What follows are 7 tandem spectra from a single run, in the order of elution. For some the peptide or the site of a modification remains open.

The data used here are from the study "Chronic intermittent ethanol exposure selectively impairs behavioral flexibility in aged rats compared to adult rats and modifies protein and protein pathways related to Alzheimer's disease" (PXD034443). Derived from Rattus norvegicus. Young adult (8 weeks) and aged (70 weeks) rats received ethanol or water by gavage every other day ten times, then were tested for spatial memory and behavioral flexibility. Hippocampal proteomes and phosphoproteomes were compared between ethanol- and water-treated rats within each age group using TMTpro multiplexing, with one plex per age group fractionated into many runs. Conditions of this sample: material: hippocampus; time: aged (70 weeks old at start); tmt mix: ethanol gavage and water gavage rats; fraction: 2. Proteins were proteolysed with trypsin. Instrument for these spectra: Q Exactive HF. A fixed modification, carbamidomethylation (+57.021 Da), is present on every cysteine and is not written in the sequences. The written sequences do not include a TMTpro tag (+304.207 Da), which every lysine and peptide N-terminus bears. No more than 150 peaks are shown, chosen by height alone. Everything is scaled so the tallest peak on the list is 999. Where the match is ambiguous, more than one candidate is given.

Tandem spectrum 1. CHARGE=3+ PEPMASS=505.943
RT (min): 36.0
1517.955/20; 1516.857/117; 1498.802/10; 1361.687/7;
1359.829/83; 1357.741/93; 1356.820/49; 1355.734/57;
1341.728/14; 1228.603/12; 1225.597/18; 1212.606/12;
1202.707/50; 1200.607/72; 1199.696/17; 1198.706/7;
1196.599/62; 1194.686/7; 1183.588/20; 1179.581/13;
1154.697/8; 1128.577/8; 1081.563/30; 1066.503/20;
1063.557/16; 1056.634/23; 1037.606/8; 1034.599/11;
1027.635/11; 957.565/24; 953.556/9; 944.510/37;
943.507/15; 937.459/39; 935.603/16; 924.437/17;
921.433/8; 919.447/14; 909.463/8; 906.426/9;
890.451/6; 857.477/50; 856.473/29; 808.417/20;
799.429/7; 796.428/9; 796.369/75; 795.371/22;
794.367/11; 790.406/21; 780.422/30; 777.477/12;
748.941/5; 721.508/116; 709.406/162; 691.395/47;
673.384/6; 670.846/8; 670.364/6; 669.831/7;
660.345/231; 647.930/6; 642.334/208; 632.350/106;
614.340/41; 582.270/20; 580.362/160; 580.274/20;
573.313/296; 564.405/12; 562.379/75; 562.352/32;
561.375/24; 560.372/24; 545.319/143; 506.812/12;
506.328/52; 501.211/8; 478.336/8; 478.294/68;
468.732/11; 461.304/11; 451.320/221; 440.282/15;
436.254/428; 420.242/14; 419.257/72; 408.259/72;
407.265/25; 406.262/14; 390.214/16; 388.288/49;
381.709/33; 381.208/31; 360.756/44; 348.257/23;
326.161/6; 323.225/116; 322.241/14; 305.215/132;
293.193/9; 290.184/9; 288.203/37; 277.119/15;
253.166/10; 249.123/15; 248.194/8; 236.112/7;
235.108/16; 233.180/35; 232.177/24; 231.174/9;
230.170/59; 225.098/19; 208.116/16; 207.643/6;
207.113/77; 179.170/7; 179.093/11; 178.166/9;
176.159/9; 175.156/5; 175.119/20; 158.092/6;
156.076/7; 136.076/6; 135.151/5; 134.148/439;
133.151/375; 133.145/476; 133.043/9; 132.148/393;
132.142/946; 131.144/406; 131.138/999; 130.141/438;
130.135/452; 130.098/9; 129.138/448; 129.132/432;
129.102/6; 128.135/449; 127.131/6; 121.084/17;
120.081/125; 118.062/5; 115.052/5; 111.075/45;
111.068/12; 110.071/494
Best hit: MHSFEEK
Estimated confidence: almost certain
Calculated monoisotopic mass: 1514.8048 Da
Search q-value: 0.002
Neutral mass: 1514.807 Da
Specificity: one end was not made by the enzyme
Labelled peaks: 110.071 H immonium, 111.075 H immonium M+1, 120.081 F immonium, 121.084 F immonium M+1, 127.131 reporter ion, 128.135 reporter ion, 129.132 reporter ion, 129.138 reporter ion, 130.135 reporter ion, 130.141 reporter ion, 131.138 reporter ion, 131.144 reporter ion, 132.142 reporter ion, 132.148 reporter ion, 133.145 reporter ion, 133.151 reporter ion, 134.148 reporter ion, 135.151 reporter ion, 207.113 int. SF-28, 208.116 int. SF-28 M+1, 225.098 int. HS, 235.108 int. SF, 249.123 int. FE-28, 277.119 int. FE, 305.215 intact tag, 408.259 a1, 436.254 b1, 451.320 y1, 468.732 b5^2, 501.211 int. HSFE, 545.319 a2, 562.352 y2-18, 573.313 b2, 580.362 y2, 632.350 a3, 642.334 b3-18, 660.345 b3, 691.395 y3-18, 709.406 y3, 856.473 y4, 943.507 y5

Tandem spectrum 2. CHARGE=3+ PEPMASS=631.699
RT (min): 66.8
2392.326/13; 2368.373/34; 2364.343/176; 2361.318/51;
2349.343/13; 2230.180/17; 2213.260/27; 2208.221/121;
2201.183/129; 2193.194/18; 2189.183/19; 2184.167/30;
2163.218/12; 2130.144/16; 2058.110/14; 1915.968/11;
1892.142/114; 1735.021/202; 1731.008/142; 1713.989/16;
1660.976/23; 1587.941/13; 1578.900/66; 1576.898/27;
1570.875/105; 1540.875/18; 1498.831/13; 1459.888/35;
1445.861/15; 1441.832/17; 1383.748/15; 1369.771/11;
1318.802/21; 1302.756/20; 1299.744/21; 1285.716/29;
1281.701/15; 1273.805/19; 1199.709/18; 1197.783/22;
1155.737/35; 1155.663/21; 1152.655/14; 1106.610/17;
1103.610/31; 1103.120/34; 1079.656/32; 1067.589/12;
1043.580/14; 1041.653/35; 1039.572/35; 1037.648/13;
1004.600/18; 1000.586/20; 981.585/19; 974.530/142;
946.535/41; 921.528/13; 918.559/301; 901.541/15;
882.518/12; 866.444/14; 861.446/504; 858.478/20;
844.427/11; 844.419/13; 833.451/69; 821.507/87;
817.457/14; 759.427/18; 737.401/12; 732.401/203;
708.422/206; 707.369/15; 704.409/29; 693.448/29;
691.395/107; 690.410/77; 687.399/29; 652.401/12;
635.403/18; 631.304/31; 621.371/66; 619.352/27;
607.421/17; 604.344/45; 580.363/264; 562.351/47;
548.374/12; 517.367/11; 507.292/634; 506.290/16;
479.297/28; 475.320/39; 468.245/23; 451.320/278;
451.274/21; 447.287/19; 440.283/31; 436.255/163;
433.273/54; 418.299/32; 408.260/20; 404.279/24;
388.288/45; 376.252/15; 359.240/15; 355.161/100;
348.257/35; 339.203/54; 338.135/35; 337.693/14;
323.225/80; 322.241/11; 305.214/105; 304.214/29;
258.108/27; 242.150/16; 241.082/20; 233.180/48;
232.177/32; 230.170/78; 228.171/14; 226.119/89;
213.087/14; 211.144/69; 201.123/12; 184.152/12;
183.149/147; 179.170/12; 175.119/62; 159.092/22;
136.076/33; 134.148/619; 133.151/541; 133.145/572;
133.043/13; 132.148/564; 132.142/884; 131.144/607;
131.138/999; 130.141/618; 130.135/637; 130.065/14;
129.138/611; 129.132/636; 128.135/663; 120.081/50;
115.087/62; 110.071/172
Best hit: MAPQELPLQEK via the M+1 peak
Estimated confidence: almost certain
Calculated monoisotopic mass: 1891.0734 Da
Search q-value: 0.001
Neutral mass: 1892.075 Da (M+1 peak)
Labelled peaks: 128.135 reporter ion, 129.132 reporter ion, 129.138 reporter ion, 130.135 reporter ion, 130.141 reporter ion, 131.138 reporter ion, 131.144 reporter ion, 132.142 reporter ion, 132.148 reporter ion, 133.145 reporter ion, 133.151 reporter ion, 134.148 reporter ion, 183.149 int. LP-28, 184.152 int. LP-28 M+1, 211.144 int. LP, 226.119 int. PQ, 242.150 int. LQ, 258.108 int. QE, 305.214 intact tag, 339.203 int. PLQ, 355.161 int. PQE, 408.260 a1, 436.255 b1, 451.274 y5-17^2, 451.320 y1, 468.245 int. PQEL, 479.297 a2, 507.292 b2, 562.351 y2-18, 580.363 y2, 604.344 b3, 690.410 y3-18, 691.395 y3-17, 704.409 a4, 708.422 y3, 732.401 b4, 821.507 y4, 833.451 a5, 844.419 b5-17, 861.446 b5, 918.559 y5, 946.535 a6, 974.530 b6

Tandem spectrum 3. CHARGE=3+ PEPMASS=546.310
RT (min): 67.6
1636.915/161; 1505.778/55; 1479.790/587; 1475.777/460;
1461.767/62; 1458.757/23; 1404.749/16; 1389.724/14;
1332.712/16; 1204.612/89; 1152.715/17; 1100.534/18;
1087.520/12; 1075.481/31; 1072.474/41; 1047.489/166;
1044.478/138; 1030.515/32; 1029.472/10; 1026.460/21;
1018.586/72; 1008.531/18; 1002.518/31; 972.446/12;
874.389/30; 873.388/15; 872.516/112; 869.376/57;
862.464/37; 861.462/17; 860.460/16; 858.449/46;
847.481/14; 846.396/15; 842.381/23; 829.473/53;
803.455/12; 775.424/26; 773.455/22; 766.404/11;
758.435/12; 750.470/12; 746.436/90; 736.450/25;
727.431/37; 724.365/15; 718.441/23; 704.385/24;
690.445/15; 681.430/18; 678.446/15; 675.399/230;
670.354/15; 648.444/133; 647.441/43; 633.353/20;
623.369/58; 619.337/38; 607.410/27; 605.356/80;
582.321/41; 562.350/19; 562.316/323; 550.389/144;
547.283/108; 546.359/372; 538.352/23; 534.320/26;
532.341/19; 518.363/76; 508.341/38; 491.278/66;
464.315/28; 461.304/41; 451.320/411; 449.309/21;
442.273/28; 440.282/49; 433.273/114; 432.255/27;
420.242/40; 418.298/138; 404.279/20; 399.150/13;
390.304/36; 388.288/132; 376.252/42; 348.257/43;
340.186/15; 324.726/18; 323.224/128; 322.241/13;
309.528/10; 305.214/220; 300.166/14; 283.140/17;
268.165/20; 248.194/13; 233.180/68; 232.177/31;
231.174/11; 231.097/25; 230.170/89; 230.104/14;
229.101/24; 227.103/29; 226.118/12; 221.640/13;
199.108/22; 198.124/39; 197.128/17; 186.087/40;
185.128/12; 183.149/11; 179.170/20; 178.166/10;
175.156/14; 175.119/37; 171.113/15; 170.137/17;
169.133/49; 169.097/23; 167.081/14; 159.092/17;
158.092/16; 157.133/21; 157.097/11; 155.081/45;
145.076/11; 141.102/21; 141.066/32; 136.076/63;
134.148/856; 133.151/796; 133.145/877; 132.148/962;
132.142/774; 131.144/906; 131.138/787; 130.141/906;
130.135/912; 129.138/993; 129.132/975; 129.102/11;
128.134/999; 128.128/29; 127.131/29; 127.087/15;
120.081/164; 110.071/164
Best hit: ANEFLEVGK plus a sodium ion in place of a proton (+21.982 Da), site not determined
Estimated confidence: less likely
Neutral mass: 1635.908 Da
Labelled peaks: 120.081 F immonium, 127.131 reporter ion, 128.128 reporter ion, 128.134 reporter ion, 129.132 reporter ion, 129.138 reporter ion, 130.135 reporter ion, 130.141 reporter ion, 131.138 reporter ion, 131.144 reporter ion, 132.142 reporter ion, 132.148 reporter ion, 133.145 reporter ion, 133.151 reporter ion, 134.148 reporter ion, 305.214 intact tag, 348.257 a1, 376.252 b1, 451.320 y1, 508.341 y2, 607.410 y3, 619.337 b3, 758.435 y4, 766.404 b4, 862.464 b5-17, 1002.518 a6, 1018.586 y6, 1030.515 b6, 1636.915 prec

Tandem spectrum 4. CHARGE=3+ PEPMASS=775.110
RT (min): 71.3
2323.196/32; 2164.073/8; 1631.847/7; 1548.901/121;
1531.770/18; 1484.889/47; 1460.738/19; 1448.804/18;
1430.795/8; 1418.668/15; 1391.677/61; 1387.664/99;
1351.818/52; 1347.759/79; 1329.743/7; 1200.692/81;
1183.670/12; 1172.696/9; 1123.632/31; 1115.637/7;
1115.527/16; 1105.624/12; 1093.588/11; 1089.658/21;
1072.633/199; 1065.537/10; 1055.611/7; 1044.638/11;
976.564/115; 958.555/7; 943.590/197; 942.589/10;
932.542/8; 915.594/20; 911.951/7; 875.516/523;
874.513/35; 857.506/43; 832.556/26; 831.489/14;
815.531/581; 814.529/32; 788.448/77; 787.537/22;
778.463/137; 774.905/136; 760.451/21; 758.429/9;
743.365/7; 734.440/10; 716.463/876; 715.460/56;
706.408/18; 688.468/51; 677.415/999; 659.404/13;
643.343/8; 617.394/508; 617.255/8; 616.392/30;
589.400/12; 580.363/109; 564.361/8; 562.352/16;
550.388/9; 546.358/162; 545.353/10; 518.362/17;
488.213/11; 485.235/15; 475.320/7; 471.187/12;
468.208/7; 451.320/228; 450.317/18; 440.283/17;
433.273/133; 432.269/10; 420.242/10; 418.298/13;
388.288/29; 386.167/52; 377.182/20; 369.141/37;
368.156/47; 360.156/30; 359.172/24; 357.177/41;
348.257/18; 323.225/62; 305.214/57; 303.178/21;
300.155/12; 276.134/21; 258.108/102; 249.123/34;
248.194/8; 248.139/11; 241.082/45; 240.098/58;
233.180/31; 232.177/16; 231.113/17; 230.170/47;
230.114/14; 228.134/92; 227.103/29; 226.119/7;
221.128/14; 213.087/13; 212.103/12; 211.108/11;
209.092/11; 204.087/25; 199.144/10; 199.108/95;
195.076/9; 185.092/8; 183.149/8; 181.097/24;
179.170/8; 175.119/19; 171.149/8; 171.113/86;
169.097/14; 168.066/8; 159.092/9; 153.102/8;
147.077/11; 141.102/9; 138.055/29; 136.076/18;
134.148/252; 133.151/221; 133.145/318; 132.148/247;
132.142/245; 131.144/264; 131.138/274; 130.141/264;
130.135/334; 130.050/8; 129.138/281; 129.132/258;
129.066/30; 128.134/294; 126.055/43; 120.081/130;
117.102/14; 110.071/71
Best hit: QIAVVQEQFTPTPEK
Estimated confidence: almost certain
Calculated monoisotopic mass: 2322.3080 Da
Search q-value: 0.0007
Neutral mass: 2322.308 Da
Specificity: one end was not made by the enzyme
Labelled peaks: 120.081 F immonium, 128.134 reporter ion, 129.132 reporter ion, 129.138 reporter ion, 130.135 reporter ion, 130.141 reporter ion, 131.138 reporter ion, 131.144 reporter ion, 132.142 reporter ion, 132.148 reporter ion, 133.145 reporter ion, 133.151 reporter ion, 134.148 reporter ion, 171.113 int. AV, 171.149 int. VV-28, 181.097 int. TP-18, 199.108 int. TP, 199.144 int. VV, 209.092 int. PE-18, 221.128 int. FT-28, 227.103 int. PE, 228.134 int. VQ, 230.114 int. QE-28, 231.113 int. FT-18, 240.098 int. QE-18, 248.139 int. QF-28, 249.123 int. FT, 258.108 int. QE, 276.134 int. QF, 300.155 int. TPT, 305.214 intact tag, 357.177 int. VQE, 359.172 int. QFT-18, 368.156 int. QEQ-18, 377.182 int. QFT, 386.167 int. QEQ, 433.273 b1, 451.320 y1, 485.235 int. VQEQ, 518.362 a2, 546.358 b2, 562.352 y2-18, 580.363 y2, 589.400 a3, 617.394 b3, 659.404 y3-18, 677.415 y3, 688.468 a4, 716.463 b4, 760.451 y4-18, 778.463 y4, 787.537 a5, 815.531 b5, 857.506 y5-18, 875.516 y5, 915.594 a6, 943.590 b6, 958.555 y6-18, 976.564 y6, 1044.638 a7, 1055.611 b7-17, 1072.633 b7, 1105.624 y7-18, 1123.632 y7, 1172.696 a8, 1183.670 b8-17, 1200.692 b8, 1329.743 b9-18, 1347.759 b9, 1430.795 b10-18, 1448.804 b10

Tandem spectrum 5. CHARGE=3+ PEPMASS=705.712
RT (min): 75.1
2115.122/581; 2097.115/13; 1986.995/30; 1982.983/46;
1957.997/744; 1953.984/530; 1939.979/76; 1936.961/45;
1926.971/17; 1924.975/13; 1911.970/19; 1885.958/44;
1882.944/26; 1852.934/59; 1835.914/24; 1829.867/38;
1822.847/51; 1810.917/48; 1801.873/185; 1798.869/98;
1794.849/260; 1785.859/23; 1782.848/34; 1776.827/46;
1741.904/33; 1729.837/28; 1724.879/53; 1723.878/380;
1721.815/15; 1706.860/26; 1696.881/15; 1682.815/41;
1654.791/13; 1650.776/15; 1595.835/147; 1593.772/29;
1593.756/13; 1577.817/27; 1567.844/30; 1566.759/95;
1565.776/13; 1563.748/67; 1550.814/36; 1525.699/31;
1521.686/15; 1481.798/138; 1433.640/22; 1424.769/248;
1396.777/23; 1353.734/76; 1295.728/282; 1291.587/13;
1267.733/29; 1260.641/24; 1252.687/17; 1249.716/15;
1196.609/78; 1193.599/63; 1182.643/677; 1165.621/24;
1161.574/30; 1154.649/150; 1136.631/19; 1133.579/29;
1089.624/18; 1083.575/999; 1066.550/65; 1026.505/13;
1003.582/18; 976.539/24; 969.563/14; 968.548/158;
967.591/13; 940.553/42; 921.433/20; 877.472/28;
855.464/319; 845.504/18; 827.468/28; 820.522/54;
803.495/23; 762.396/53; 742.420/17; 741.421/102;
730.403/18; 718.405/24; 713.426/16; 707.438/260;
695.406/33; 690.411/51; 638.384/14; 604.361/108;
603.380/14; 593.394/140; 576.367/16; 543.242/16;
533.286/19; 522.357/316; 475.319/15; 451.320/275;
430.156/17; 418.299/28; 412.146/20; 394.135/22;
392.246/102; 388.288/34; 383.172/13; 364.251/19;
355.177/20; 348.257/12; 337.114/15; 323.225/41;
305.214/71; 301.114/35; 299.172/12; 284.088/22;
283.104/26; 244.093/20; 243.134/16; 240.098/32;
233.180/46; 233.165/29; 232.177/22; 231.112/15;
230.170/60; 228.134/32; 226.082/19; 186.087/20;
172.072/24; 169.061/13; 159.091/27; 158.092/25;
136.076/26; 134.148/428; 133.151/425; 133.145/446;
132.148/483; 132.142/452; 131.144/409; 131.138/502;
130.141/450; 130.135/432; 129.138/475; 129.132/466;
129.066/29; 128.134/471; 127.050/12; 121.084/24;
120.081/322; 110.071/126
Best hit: unidentified
Neutral mass: 2114.114 Da

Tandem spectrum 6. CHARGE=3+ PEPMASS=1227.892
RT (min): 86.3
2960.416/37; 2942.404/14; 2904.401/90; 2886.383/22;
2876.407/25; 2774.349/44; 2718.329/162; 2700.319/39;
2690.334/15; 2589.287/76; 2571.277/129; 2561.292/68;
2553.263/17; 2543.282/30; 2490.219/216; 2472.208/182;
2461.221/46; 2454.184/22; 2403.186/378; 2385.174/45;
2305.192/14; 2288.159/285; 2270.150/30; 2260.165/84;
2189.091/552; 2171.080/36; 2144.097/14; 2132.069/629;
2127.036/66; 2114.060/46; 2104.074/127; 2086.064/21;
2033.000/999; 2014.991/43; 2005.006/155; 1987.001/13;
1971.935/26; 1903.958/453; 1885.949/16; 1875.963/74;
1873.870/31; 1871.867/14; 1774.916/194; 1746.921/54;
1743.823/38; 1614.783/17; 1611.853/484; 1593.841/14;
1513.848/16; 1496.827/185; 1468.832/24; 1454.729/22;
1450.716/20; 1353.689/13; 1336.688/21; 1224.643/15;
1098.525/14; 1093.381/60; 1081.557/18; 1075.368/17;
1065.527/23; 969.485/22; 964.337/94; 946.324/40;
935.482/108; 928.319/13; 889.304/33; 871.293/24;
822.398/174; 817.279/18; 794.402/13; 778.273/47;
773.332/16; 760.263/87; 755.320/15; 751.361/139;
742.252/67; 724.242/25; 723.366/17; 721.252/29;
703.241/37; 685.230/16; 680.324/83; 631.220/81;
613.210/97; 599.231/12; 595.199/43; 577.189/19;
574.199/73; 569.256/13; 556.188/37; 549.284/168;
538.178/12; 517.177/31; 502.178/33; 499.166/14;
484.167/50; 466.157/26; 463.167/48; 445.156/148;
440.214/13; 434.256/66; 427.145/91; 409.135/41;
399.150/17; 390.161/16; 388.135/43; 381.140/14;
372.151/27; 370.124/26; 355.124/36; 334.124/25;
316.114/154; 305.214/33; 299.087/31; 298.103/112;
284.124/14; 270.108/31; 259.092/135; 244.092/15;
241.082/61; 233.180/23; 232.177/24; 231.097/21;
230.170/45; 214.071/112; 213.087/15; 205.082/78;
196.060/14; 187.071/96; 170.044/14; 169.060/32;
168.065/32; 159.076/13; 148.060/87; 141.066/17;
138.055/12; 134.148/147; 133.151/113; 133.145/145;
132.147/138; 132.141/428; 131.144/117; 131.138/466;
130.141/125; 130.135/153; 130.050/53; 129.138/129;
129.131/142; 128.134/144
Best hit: EDMAALEKDYEEVGVDSVEGEGEEEGEE
Estimated confidence: almost certain
Calculated monoisotopic mass: 3680.6544 Da
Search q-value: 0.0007
Neutral mass: 3680.654 Da
Specificity: one end was not made by the enzyme
Labelled peaks: 128.134 reporter ion, 129.131 reporter ion, 129.138 reporter ion, 130.050 y1-18, 130.135 reporter ion, 130.141 reporter ion, 131.138 reporter ion, 131.144 reporter ion, 132.141 reporter ion, 132.147 reporter ion, 133.145 reporter ion, 133.151 reporter ion, 134.148 reporter ion, 148.060 y1, 159.076 int. EG-28, 169.060 int. EG-18, 187.071 int. EG, 244.092 int. GEG, 259.092 y2-18, 305.214 intact tag, 316.114 y3-18, 334.124 y3, 370.124 int. EEE-18, 388.135 int. EEE, 434.256 b1, 445.156 y4-18, 463.167 y4, 549.284 b2, 574.199 y5-18, 680.324 b3, 703.241 y6-18, 721.252 y6, 723.366 a4, 751.361 b4, 760.263 y7-18, 778.273 y7, 794.402 a5, 822.398 b5, 889.304 y8-18, 935.482 b6, 946.324 y9-18, 964.337 y9, 1075.368 y10-18, 1093.381 y10, 1468.832 a8, 1496.827 b8, 1593.841 b9-18, 1611.853 b9, 1746.921 a10, 1774.916 b10, 1875.963 a11, 1885.949 b11-18, 1903.958 b11, 2005.006 a12, 2014.991 b12-18, 2033.000 b12, 2104.074 a13, 2114.060 b13-18, 2132.069 b13, 2171.080 b14-18, 2189.091 b14, 2260.165 a15, 2270.150 b15-18, 2288.159 b15, 2385.174 b16-18, 2403.186 b16, 2472.208 b17-18, 2490.219 b17, 2561.292 a18, 2571.277 b18-18, 2589.287 b18, 2690.334 a19, 2700.319 b19-18, 2718.329 b19, 2876.407 a21, 2886.383 b21-18, 2904.401 b21

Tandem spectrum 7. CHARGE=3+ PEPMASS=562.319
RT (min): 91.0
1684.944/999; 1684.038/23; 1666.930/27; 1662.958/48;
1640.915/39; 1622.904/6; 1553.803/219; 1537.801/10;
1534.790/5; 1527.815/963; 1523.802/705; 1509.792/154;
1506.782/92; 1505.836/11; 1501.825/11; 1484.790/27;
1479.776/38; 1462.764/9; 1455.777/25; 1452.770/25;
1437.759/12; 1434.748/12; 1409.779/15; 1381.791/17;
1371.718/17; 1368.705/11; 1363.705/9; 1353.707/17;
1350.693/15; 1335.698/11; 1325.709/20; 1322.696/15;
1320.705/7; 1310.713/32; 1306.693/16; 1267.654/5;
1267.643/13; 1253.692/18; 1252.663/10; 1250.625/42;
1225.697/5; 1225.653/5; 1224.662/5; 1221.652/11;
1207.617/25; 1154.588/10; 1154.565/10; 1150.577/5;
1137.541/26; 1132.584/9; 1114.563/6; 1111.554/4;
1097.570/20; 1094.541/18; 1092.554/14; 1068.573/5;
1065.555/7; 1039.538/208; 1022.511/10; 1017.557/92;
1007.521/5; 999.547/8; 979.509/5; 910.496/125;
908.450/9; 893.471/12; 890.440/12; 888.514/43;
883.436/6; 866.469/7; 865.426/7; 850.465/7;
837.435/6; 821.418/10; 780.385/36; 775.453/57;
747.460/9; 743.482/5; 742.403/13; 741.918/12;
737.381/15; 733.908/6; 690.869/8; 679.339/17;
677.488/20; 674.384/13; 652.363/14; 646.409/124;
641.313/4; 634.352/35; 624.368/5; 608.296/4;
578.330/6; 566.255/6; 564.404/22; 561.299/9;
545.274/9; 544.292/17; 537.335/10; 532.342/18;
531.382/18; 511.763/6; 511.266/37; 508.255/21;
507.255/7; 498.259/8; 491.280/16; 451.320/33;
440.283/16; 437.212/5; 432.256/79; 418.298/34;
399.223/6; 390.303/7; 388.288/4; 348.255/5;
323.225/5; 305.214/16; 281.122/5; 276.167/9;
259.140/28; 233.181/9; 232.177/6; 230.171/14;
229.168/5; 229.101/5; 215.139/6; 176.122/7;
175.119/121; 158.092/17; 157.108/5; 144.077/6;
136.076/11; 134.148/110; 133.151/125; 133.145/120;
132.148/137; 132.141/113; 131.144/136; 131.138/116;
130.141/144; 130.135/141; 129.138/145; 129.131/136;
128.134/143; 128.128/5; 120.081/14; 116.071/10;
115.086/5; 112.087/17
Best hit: LLDELTLEGVTR + a sodium ion in place of a proton (+21.982 Da) (site open)
Estimated confidence: highly likely
Neutral mass: 1683.935 Da
Labelled peaks: 112.087 R-17 immonium, 128.128 reporter ion, 128.134 reporter ion, 129.131 reporter ion, 129.138 reporter ion, 130.135 reporter ion, 130.141 reporter ion, 131.138 reporter ion, 131.144 reporter ion, 132.141 reporter ion, 132.148 reporter ion, 133.145 reporter ion, 133.151 reporter ion, 134.148 reporter ion, 157.108 y1-18, 158.092 y1-17, 175.119 y1, 176.122 y1 M+1, 259.140 y2-17, 276.167 y2, 305.214 intact tag, 390.303 a1, 418.298 b1, 432.256 y4, 511.266 y9-18^2, 511.763 y9-18^2 M+1, 531.382 b2, 646.409 b3, 674.384 y6, 888.514 y8, 1022.511 y9-17, 1039.538 y9, 1137.541 y10-17, 1154.565 y10, 1225.697 a8, 1250.625 y11-17, 1253.692 b8, 1267.643 y11, 1310.713 b9, 1381.791 a10, 1409.779 b10, 1684.944 prec